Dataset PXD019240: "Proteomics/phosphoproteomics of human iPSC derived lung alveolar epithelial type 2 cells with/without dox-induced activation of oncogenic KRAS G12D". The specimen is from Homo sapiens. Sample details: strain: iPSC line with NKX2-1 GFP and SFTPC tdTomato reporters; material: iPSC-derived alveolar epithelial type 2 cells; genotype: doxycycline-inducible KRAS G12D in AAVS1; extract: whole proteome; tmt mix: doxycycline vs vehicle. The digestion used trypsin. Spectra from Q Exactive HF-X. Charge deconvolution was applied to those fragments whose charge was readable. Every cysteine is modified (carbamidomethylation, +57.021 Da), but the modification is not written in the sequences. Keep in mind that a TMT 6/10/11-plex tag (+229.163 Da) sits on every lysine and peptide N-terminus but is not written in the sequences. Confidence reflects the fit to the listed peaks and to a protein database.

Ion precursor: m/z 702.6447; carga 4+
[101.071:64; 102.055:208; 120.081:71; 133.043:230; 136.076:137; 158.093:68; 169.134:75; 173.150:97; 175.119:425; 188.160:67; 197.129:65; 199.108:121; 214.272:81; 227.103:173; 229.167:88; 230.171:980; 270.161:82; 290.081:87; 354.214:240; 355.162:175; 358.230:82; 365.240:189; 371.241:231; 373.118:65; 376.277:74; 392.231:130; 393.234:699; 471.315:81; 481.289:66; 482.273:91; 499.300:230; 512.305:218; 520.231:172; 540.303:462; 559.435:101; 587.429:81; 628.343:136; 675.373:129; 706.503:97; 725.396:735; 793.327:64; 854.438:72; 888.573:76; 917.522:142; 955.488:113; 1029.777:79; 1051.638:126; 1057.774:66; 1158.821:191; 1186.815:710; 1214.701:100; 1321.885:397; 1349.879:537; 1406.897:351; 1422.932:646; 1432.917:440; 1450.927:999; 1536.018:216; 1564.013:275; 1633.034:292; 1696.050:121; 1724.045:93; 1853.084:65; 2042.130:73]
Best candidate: KKLEYTICETEPEQPVR
Chance of being right: 99%
Molecular formula: C116[13C]12H210N27[15N]3O37S; Monoisotopic mass: 2806.5508 Da; Explained intensity: 70%; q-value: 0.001; Observed mass: 2806.550 Da
Assigned peaks: 1450.93 (b6); 230.17 (tag ion); 725.40 (y6); 1186.82 (b4); 1422.93 (a6); 1349.88 (b5); 1432.92 (b6-H2O); 175.12 (y1); 1321.89 (a5); 1564.01 (b7); 354.21 (y3-NH3); 371.24 (y3); 133.04 (immonium C(cam)); 499.30 (y4); 1536.02 (a7); 102.06 (immonium E); 1158.82 (a4); 355.16 (PEQ internal); 227.10 (EP internal); 136.08 (immonium Y); 628.34 (y5); 199.11 (EP-CO internal); 1696.05 (a8); 955.49 (y8); 559.44 (a1); 1724.05 (b8); 482.27 (y4-NH3); 290.08 (CE internal); 587.43 (b1); 1029.78 (a3); 169.13 (PV-CO internal); 854.44 (y7); 158.09 (y1-NH3); 481.29 (y4-H2O); 1057.77 (b3); 1853.08 (b9); 197.13 (PV internal); 101.07 (immonium Q)